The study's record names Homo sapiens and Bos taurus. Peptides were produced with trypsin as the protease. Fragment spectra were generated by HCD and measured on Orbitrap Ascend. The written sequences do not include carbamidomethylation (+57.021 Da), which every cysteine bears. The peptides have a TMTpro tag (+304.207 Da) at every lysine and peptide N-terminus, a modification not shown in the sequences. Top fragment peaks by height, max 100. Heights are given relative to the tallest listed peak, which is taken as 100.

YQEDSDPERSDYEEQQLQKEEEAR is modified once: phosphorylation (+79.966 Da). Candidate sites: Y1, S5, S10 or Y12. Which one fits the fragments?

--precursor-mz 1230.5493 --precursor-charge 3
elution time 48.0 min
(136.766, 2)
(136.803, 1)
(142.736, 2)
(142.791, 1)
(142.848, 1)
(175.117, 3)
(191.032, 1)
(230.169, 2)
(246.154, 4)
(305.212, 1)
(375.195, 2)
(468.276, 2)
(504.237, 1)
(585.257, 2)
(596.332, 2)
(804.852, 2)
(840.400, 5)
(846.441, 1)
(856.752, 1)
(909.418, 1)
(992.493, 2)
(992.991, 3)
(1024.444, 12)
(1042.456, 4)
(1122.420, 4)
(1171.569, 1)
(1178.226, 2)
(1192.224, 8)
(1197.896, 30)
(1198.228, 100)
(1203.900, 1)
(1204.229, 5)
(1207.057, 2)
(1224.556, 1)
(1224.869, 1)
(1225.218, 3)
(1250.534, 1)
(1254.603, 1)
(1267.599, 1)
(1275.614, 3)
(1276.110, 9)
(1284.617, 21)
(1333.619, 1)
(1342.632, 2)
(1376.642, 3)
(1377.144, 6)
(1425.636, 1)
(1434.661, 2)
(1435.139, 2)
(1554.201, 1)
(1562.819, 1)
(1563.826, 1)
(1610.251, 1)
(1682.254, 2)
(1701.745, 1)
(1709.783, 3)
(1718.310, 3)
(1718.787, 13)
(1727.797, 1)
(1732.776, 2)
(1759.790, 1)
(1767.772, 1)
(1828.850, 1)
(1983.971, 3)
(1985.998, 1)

The modification must be on S5, not on Y1, to fit b1 at 468.276, b2 at 596.332 and b4 at 840.400. S5 fits b6 at 1122.420, y16++ at 1171.569 and y18++ at 1284.617; the alternative, S10, fails to. Judged by b6 at 1122.420, y18++ at 1284.617 and y13 at 1983.971, the fit is to S5 and not to Y12. It is on S5, making the peptide YQEDS(+79.97)DPERSDYEEQQLQKEEEAR.

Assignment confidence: 0.99
Peak annotations:
mz,ion
175.117,y1
246.154,y2
305.212,intact tag
375.195,y3
468.276,b1
504.237,y4
585.257,int PERSD
596.332,b2
804.852,b11-H3PO4++
840.400,b4
846.441,y11++
909.418,b5-H3PO4
992.493,y13++
992.991,y13++ isotope
1024.444,b6-H3PO4
1122.420,b6
1171.569,y16++
1197.896,precursor-H3PO4+++
1198.228,precursor-H3PO4+++ isotope
1224.556,precursor-H2O+++
1224.869,precursor-NH3+++
1250.534,b8-H3PO4
1275.614,y18-H2O++
1276.110,y18-NH3++
1284.617,y18++
1333.619,y19-NH3++
1376.642,y20-H3PO4++
1377.144,y20-H3PO4++ isotope
1425.636,y20++
1562.819,y10
1563.826,y10 isotope
1983.971,y13